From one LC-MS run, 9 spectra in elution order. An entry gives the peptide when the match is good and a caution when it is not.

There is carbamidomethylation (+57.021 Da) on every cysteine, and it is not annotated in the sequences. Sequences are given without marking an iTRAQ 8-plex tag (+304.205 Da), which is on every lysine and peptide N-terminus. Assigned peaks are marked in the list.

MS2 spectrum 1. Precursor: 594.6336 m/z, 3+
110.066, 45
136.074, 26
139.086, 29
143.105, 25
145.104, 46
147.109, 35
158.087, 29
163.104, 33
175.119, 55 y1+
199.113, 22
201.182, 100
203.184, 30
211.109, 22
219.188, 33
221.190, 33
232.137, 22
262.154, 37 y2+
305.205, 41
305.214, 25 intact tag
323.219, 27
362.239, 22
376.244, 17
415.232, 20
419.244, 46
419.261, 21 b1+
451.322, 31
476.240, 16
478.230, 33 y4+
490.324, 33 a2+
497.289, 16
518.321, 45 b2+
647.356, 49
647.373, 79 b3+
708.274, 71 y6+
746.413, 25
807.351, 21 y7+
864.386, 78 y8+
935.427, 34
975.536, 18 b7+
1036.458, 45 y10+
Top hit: NVEVTAGVDDSESR [almost certain, 99%]
Molecular formula: C65[13C]7H120N21[15N]O30
Theoretical neutral mass: 1780.8746 Da
Precursor error: +2.5 ppm
Cleavages seen: 10 of 13
From protein: RNA helicase (Ahy_B03g061830, A0A444ZS48)
Order taken from the database: T5-A6, S11-E12

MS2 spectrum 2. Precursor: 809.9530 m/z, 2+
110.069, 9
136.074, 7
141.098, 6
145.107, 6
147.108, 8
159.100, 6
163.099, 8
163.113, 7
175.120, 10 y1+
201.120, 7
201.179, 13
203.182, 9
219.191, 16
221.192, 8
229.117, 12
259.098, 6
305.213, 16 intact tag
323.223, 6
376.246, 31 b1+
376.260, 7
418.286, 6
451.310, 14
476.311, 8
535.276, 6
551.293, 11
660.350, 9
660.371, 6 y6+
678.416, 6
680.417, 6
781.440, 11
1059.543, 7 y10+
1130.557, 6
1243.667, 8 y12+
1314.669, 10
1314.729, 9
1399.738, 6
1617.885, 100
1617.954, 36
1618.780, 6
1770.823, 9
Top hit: ALAAVNDISGVER [highly likely, 90%]
Molecular formula: C62[13C]7H119N20[15N]O23
Theoretical neutral mass: 1617.8993 Da
Precursor error: -4.8 ppm
Cleavages seen: 4 of 12
Order taken from the database: L2-A3, A4-D7, I8-E12

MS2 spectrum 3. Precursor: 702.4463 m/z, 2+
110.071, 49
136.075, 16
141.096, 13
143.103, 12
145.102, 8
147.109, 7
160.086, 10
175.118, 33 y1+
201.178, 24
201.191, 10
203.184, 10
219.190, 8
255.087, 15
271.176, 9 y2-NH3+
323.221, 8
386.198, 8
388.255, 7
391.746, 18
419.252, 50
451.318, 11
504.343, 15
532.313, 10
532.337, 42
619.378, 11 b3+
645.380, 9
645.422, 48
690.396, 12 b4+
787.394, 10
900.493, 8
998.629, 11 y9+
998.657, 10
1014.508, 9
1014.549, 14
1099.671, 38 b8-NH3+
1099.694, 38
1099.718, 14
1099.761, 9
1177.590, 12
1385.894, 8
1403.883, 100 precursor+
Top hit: TNVAVLTILR [highly likely, 90%]
Molecular formula: C56[13C]7H114N17[15N]O17
Theoretical neutral mass: 1402.8815 Da
Precursor error: -2.4 ppm
Cleavages seen: 4 of 9
Order taken from the database: N2-V3, V5-L9

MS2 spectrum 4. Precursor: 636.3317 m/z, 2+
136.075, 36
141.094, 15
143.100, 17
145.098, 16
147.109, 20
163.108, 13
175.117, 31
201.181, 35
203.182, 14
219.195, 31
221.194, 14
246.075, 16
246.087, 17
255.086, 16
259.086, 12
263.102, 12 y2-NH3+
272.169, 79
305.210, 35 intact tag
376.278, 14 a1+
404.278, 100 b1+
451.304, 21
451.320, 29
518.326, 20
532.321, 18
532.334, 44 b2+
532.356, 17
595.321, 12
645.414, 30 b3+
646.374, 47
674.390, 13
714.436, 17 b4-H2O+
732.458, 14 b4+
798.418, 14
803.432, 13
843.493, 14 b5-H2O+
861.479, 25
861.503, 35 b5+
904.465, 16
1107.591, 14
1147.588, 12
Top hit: VQLSEMNF [almost certain, 98%]
Molecular formula: C49[13C]7H90N13[15N]O17S
Theoretical neutral mass: 1270.6534 Da
Precursor error: -3.6 ppm
Cleavages seen: 5 of 7
Order taken from the database: M6-F8

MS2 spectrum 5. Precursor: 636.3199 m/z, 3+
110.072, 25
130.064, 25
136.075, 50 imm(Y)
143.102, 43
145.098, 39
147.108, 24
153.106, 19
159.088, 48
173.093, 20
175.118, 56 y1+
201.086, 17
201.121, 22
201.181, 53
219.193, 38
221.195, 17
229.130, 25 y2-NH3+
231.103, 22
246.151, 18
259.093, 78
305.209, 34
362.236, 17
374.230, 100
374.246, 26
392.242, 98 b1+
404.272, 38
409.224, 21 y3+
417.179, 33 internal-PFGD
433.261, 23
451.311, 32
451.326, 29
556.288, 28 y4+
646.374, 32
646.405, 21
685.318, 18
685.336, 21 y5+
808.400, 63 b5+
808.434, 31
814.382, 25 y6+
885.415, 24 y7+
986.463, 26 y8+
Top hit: SPFGDLTAEEFYAR [almost certain, 99%]
Molecular formula: C80[13C]7H127N20[15N]O27
Theoretical neutral mass: 1905.9415 Da
Precursor error: -1.9 ppm
Cleavages seen: 9 of 13
From protein: Caffeoylshikimate esterase (Ahy_B09g099056, A0A444XSU4)
Order taken from the database: P2-D5, Y12-A13

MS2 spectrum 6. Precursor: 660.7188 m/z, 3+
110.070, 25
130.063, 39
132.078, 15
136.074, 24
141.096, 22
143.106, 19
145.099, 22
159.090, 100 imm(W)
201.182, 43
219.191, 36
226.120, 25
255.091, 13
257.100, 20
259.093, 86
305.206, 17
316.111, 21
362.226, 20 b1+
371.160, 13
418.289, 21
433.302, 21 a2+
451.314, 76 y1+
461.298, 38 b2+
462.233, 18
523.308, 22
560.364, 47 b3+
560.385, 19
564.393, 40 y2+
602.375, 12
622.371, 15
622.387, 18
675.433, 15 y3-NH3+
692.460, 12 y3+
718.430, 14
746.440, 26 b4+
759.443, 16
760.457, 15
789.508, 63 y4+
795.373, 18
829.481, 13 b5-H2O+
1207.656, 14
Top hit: GVVWTSWAPQLK [almost certain, 99%]
Molecular formula: C80[13C]14H146N22[15N]2O22
Theoretical neutral mass: 1979.1454 Da
Precursor error: -5.5 ppm
Cleavages seen: 8 of 11
Order taken from the database: T5-A8

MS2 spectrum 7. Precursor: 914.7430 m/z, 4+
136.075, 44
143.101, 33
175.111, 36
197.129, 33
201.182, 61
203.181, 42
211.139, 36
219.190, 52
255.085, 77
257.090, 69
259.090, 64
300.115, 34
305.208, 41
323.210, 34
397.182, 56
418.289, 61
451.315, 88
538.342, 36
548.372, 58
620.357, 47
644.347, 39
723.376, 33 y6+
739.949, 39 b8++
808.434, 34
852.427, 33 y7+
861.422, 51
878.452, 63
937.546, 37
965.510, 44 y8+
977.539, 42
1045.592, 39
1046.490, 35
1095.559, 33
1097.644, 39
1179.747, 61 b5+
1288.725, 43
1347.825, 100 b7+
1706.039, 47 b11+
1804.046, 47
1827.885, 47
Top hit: KLESLPAMVAGVLSNDNSQQLEATTQFR [highly likely, 90%]
Molecular formula: C144[13C]14H263N43[15N]2O51S
Theoretical neutral mass: 3654.9501 Da
Precursor error: -2.0 ppm
Cleavages seen: 7 of 27
Order taken from the database: K1-L5, P6-A7, V9-G11, V12-Q20, A23-R28

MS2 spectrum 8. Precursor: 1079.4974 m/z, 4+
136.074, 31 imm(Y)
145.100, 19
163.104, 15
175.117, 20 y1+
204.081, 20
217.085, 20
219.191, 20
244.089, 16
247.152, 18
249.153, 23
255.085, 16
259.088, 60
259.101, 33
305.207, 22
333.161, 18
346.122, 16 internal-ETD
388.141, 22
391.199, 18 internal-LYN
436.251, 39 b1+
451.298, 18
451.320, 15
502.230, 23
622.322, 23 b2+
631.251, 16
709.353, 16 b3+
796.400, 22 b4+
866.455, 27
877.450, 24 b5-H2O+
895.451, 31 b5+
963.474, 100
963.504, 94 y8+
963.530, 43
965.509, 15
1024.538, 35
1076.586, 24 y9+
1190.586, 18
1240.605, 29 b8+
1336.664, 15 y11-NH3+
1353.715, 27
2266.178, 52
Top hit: MWSSVETDSESAENVMMGVTDEELYNLPTAEYVQR [highly likely, 90%]
Molecular formula: C177[13C]7H284N45[15N]O67S3
Theoretical neutral mass: 4313.9597 Da
Precursor error: +0.2 ppm
Cleavages seen: 9 of 34
From protein: Uncharacterized protein (Ahy_B10g106007, A0A444X9F8)
Order taken from the database: E6-D8, S9-N26, P28-Q34

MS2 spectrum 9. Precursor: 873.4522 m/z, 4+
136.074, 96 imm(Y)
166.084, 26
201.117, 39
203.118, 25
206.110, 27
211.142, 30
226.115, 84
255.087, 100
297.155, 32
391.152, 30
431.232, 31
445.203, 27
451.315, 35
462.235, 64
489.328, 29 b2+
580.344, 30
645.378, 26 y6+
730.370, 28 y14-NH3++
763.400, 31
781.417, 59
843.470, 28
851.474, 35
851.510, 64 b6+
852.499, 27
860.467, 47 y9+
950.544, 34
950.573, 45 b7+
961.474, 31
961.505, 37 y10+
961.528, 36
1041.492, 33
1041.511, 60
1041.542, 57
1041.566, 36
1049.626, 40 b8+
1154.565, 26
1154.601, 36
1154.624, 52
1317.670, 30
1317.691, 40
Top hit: ALFTGGVVSSSYAEEVLWETVTGASGSVVQR [about even, 60%]; else something else [about even, 40%]

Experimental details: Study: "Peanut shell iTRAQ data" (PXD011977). Material from Arachis hypogaea was analysed. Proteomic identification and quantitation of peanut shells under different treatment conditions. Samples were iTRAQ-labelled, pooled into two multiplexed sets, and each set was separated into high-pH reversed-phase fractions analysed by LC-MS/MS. Conditions of this sample: run type: fraction series; material: shell; extract: high-pH reversed-phase peptide fraction; itraq channels: mixed treatment conditions. The protease here was trypsin. Measured on TripleTOF 5600.